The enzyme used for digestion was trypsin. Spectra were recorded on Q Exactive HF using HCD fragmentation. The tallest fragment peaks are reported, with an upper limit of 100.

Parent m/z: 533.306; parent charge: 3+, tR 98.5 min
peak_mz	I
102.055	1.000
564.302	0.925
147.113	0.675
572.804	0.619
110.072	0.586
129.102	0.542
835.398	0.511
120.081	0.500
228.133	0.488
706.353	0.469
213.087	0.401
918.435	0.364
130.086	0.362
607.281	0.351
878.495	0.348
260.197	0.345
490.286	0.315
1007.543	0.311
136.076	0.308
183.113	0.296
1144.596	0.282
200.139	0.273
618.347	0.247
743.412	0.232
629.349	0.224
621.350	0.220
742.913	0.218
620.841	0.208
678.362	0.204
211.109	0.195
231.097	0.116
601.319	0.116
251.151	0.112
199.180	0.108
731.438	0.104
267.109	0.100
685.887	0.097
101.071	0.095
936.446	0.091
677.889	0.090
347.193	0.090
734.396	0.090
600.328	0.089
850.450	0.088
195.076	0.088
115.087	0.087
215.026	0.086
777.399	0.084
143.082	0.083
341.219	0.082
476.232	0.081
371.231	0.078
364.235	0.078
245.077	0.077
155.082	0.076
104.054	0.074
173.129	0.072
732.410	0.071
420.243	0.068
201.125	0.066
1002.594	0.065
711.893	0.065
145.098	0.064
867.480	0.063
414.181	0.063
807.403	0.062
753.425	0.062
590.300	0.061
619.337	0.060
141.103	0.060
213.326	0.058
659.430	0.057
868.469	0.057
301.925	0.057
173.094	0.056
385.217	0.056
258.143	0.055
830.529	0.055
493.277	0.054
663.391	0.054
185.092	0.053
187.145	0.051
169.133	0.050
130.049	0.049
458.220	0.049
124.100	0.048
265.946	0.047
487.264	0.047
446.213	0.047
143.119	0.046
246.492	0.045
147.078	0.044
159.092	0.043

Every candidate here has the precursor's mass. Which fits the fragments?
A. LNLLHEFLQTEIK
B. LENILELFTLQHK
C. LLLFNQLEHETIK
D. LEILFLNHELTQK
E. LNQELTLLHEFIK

Chosen: A (LNLLHEFLQTEIK).

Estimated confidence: 0.99
Fragment ions:
101.071,imm. Q
102.055,imm. E
110.072,imm. H
120.081,imm. F
129.102,y1-H2O
130.086,y1-NH3
147.113,y1
200.139,a2
211.109,b2-NH3
213.087,int. TE-H2O
228.133,b2
231.097,int. TE
251.151,int. LH
260.197,y2
267.109,int. HE
341.219,b3
364.235,int. LLH
371.231,y3-H2O
414.181,int. HEF
490.286,y4
493.277,int. LLHE
572.804,y9^2
600.328,y5-H2O
601.319,y5-NH3
618.347,y5
620.841,y10-NH3^2
629.349,y10^2
685.887,y11^2
731.438,y6
734.396,y12-NH3^2
742.913,y12^2
743.412,y12^2 M+1
850.450,b7-NH3
867.480,b7
878.495,y7
1007.543,y8
1144.596,y9